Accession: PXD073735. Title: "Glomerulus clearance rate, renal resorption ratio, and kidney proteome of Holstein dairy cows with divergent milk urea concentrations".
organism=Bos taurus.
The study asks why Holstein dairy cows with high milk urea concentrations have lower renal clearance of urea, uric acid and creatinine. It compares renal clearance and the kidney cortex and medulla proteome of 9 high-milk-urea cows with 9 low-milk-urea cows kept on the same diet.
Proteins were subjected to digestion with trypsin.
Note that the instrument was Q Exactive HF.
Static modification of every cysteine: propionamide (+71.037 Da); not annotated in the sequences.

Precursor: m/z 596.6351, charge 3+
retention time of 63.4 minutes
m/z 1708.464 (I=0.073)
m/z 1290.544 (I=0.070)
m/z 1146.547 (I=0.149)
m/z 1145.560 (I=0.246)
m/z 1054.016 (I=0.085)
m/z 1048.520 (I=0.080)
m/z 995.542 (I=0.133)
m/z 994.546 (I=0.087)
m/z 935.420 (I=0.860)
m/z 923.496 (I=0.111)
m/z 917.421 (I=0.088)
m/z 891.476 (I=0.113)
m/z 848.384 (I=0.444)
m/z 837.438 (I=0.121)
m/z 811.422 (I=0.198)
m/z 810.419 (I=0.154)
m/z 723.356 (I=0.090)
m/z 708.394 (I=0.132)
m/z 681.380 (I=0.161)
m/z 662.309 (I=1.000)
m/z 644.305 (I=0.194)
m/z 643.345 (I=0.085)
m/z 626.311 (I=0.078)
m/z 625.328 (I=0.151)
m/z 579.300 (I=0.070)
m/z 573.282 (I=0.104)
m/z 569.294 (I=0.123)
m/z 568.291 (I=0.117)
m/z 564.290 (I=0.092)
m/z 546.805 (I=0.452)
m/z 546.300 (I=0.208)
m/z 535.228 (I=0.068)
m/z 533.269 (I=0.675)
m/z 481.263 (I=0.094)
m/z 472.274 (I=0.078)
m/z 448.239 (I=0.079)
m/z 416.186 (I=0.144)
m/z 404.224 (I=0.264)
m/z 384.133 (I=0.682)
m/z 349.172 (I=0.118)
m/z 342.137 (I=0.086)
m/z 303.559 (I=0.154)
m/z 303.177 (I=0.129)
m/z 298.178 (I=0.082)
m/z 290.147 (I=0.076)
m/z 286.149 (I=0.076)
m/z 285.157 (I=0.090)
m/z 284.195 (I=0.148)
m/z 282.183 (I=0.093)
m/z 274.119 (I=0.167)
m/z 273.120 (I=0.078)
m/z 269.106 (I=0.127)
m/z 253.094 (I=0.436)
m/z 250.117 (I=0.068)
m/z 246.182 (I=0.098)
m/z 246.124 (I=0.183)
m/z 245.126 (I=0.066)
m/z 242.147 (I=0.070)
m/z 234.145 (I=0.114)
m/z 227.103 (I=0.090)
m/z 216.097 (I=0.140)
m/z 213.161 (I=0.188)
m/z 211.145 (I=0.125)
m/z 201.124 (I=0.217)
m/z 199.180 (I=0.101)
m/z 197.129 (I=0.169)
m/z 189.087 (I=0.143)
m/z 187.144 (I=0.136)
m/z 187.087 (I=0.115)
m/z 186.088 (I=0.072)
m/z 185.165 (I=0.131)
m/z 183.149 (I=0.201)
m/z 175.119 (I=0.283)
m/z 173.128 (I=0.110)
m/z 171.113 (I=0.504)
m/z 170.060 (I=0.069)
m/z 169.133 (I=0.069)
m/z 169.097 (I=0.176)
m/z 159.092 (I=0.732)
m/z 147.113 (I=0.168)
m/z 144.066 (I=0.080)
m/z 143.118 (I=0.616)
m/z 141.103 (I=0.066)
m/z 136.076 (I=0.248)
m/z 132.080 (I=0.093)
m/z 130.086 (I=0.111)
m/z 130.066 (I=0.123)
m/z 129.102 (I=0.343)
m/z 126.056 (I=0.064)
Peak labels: {"175.119": "y1 +R", "303.177": "y2 +Q", "404.224": "y3 +T", "533.269": "y4 +E", "662.309": "y5 +E", "848.384": "y6 +W", "935.420": "y7 +S", "1145.560": "y9 +PL", "573.282": "y9++", "171.113": "b2 +GL", "284.195": "b3 +L", "643.345": "b7", "286.149": "y2-NH3", "644.305": "y5-H2O", "416.186": "y6-NH3++", "625.328": "b7-H2O", "626.311": "b7-NH3", "143.118": "a2", "173.128": "int(LS-CO)", "183.149": "int(PL-CO)", "186.088": "int(QG)", "201.124": "int(LS)", "211.145": "int(PL)", "216.097": "int(SQ)", "246.124": "int(SW-CO)", "273.120": "int(SQG)", "274.119": "int(SW)", "298.178": "int(SPL)", "159.092": "imm W"}
Ranked matches: {"GLLSQGSPLSWEETQR": "99%"}
PTMs: none
Elemental formula: C77H122N22O27
Error: -0.8 ppm
Share of listed intensity explained: 50%
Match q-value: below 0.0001
Order not shown by the fragments: G1-L2, S4-S7, P8-L9